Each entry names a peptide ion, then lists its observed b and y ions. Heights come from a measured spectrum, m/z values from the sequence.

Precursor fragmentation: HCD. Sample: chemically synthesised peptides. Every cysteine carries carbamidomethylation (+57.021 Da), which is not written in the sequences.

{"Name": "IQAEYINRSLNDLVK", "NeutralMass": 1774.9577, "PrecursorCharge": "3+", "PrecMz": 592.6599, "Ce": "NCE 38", "mzs": [147.113,242.150,246.181,313.187,359.265,442.230,474.292,529.801,588.335,605.293,667.875,732.396,767.915,788.451,815.433,831.944,944.552,1058.595,1075.553,1171.679,1188.637,1334.743,1417.707,1463.785,1534.822], "intensities": [100.00,58.01,56.98,9.00,22.00,2.00,6.00,10.00,4.00,2.00,16.00,16.00,42.99,7.00,2.00,8.00,3.00,15.00,2.00,6.00,5.00,7.00,6.00,2.00,2.00], "ion": ["y1+","b2+","y2+","b3+","y3+","b4+","y4+","y9++","y5+","b5+","y11++","y12++","y13++","y7+","b14++","y14++","y8+","y9+","b9+","y10+","b10+","y11+","b12+","y12+","y13+"]}

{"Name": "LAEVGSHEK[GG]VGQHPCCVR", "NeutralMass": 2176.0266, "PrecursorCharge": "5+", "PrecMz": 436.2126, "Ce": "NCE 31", "mzs": [175.119,185.128,274.187,314.171,346.154,414.684,434.218,507.224,540.921,556.758,569.932,588.939,594.249,621.962,664.976,677.827,691.301,742.348,828.360,854.394,1013.440], "intensities": [13.00,26.00,4.00,5.00,66.02,18.99,11.00,27.00,24.00,20.00,54.00,62.01,20.00,49.00,7.00,11.00,100.00,13.00,8.00,4.00,4.00], "ion": ["y1+","b2+","y2+","b3+","y5++","y6++","y3+","y8++","y12+++","y9++","y13+++","y14+++","y4+","y15+++","y16+++","y10++","y5+","y11++","y6+","y13++","y8+"]}

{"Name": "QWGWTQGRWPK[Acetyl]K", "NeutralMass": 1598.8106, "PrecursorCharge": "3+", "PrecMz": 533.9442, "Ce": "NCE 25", "mzs": [147.113,315.145,407.240,414.271,471.269,521.793,614.833,643.344,727.360,736.383], "intensities": [6.00,2.00,11.00,4.00,13.00,79.98,17.00,100.00,2.00,10.00], "ion": ["y1+","b2+","y6++","y3+","y7++","y8++","y9++","y10++","b11++","y11++"]}

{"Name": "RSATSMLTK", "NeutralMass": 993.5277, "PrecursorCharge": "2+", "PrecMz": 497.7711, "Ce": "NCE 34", "mzs": [147.113,248.160,361.245,424.718,503.257,579.317,634.298,747.382,838.434,848.429], "intensities": [87.01,58.01,11.00,13.00,37.01,5.00,100.00,83.98,4.00,34.01], "ion": ["y1+","y2+","y3+","b8++","b5+","y5+","b6+","b7+","y8+","b8+"]}

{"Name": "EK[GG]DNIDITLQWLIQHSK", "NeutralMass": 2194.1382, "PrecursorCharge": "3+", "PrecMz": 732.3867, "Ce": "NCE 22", "mzs": [147.113,234.145,371.204,372.188,456.259,499.262,520.288,522.254,576.830,612.346,627.354,642.825,683.896,725.430,735.865,741.409,792.407,797.951,829.369,854.973,911.510,912.486,912.978,942.453,981.508,1025.024,1039.568,1043.500,1156.584,1284.643], "intensities": [12.00,20.00,25.00,18.01,15.00,23.00,13.00,11.00,14.00,49.00,13.00,15.00,8.00,46.00,15.00,29.00,15.00,12.00,11.00,15.00,62.01,100.00,75.00,14.00,9.00,7.00,37.99,16.00,10.00,11.00], "ion": ["y1+","y2+","y3+","b2+","y7++","y4+","y8++","b8++","y9++","y5+","y10++","b10++","y11++","y6+","b11++","y12++","b12++","y13++","b6+","y14++","y7+","y15++","b14++","b7+","b15++","b16++","y8+","b8+","b9+","b10+"]}

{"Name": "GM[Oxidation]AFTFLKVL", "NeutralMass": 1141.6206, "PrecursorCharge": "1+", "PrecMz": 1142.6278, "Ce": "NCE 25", "mzs": [276.101,359.265,423.170,472.349,524.217,619.418,671.286,784.370,912.465,938.571,1011.533], "intensities": [2.00,5.00,2.00,5.00,2.00,4.00,11.00,30.00,18.01,3.00,100.00], "ion": ["b3+","y3+","b4+","y4+","b5+","y5+","b6+","b7+","b8+","y8+","b9+"]}

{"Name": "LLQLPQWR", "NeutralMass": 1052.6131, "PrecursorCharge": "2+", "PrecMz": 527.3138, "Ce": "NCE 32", "mzs": [175.119,227.175,293.658,355.234,361.198,414.230,468.318,470.772,489.257,586.310,699.394,827.452,940.536], "intensities": [8.00,20.00,16.00,33.01,4.00,1.00,2.00,1.00,3.00,100.00,42.99,60.99,5.00], "ion": ["y1+","b2+","y4++","b3+","y2+","y6++","b4+","y7++","y3+","y4+","y5+","y6+","y7+"]}

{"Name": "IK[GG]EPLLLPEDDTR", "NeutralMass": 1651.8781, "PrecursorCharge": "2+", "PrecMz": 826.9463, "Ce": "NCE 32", "mzs": [175.119,276.167,356.229,391.194,485.272,506.221,695.409,732.316,808.493,845.400,921.577,958.484,1071.568,1168.621,1297.663], "intensities": [5.00,27.00,10.00,7.00,27.00,2.00,3.00,41.99,5.00,22.00,3.00,17.00,6.00,100.00,38.99], "ion": ["y1+","y2+","b2+","y3+","b3+","y4+","b5+","y6+","b6+","y7+","b7+","y8+","y9+","y10+","y11+"]}

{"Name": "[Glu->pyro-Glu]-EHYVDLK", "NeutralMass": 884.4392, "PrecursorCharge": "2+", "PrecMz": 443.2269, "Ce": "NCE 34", "mzs": [147.113,249.098,260.197,375.224,387.711,412.162,474.292,511.230,626.257,637.356], "intensities": [37.01,100.00,54.98,12.00,1.00,47.00,8.00,9.00,34.01,13.00], "ion": ["y1+","b2+","y2+","y3+","y6++","b3+","y4+","b4+","b5+","y5+"]}

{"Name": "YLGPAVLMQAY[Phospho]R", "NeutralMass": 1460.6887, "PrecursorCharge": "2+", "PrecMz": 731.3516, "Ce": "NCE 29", "mzs": [175.119,277.155,334.176,418.149,431.229,489.186,564.767,593.278,601.334,617.244,649.820,748.285,861.369,960.437,1031.474,1128.527,1185.549], "intensities": [14.00,18.01,4.00,4.00,5.00,14.00,41.99,43.99,8.00,8.00,6.00,64.01,100.00,31.01,34.01,22.00,73.00], "ion": ["y1+","b2+","b3+","y2+","b4+","y3+","y9++","y10++","b6+","y4+","y11++","y5+","y6+","y7+","y8+","y9+","y10+"]}